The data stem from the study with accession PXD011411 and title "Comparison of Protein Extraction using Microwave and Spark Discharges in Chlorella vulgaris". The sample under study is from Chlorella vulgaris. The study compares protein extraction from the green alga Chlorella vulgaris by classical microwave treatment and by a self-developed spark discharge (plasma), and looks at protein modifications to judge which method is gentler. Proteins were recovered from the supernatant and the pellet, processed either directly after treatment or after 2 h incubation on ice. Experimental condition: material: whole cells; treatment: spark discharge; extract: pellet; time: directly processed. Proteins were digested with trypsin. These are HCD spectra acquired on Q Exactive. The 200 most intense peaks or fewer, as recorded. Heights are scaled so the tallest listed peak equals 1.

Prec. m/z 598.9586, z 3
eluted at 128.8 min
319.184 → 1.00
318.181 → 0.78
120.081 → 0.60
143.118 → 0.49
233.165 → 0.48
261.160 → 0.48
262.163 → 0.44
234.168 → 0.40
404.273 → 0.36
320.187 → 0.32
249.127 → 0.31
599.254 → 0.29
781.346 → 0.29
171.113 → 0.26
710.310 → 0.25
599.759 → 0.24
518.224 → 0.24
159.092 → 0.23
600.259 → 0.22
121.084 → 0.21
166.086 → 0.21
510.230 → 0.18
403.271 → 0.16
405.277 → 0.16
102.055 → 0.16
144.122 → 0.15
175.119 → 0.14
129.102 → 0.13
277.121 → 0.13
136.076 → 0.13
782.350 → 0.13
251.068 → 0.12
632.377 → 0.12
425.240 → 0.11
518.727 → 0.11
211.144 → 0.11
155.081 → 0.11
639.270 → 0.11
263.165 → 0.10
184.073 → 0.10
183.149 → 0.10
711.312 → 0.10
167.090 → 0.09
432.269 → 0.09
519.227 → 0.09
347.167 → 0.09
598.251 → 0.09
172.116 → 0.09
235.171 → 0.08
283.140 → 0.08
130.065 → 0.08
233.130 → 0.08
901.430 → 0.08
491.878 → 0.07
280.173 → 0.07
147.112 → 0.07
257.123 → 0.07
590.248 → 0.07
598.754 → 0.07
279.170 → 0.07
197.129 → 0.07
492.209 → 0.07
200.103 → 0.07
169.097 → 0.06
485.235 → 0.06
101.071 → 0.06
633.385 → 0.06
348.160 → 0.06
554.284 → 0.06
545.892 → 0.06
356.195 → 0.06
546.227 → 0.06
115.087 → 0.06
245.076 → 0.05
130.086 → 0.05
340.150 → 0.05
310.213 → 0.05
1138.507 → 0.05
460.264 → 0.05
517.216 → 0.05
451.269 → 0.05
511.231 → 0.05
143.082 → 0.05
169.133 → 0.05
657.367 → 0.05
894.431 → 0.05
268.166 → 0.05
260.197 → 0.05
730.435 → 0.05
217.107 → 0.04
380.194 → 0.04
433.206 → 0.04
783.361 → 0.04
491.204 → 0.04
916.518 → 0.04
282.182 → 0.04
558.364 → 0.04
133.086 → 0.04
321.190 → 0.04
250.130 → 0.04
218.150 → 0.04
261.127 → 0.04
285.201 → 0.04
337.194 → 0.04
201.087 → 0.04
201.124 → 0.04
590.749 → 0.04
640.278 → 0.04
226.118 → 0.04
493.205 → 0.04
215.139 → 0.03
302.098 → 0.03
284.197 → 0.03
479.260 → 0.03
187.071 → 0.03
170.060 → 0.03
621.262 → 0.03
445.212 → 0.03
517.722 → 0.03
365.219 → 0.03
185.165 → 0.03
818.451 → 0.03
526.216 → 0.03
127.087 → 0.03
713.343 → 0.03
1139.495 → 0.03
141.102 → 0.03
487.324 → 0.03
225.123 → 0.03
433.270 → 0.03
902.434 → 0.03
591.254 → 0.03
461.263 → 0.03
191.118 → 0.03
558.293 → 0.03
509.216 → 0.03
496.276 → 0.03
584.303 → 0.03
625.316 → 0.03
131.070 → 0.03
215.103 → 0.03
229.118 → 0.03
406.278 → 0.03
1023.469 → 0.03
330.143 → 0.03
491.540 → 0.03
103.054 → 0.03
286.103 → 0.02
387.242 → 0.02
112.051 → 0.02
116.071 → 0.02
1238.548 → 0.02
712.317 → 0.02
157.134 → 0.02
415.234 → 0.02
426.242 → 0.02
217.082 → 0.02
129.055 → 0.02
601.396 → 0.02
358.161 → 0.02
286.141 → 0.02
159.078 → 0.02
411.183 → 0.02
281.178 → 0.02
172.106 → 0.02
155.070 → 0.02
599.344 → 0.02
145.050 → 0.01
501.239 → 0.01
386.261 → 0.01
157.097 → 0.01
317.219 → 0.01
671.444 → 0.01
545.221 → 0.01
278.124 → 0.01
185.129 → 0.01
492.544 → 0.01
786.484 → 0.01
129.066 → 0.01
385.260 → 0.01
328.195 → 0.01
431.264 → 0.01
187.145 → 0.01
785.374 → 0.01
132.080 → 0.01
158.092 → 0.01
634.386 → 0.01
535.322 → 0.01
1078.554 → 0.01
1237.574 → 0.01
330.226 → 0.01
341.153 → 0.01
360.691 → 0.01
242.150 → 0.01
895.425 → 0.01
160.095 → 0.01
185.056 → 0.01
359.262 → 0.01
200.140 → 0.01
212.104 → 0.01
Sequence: M(+31.99)IAPLVDEIAAEYGDR
Posterior probability: 0.80
Measured neutral mass: 1793.854 Da
Peak annotations:
- imm(E), 102.055
- imm(Y), 136.076
- y1-NH3, 158.092
- y1, 175.119
- a2, 249.127
- a2 M+1, 250.130
- b2, 277.121
- b2 M+1, 278.124
- y3, 347.167
- b3, 348.160
- b4, 445.212
- y4-NH3, 493.205
- y4, 510.230
- y4 M+1, 511.231
- b5, 558.293
- y5-H2O, 621.262
- y5, 639.270
- y5 M+1, 640.278
- b6, 657.367
- y6, 710.310
- y6 M+1, 711.312
- y6 M+2, 712.317
- y7, 781.346
- y7 M+1, 782.350
- y7 M+2, 783.361
- y8, 894.431
- b8, 901.430
- b8 M+1, 902.434
- y9, 1023.469
- y10, 1138.507
- y11, 1237.574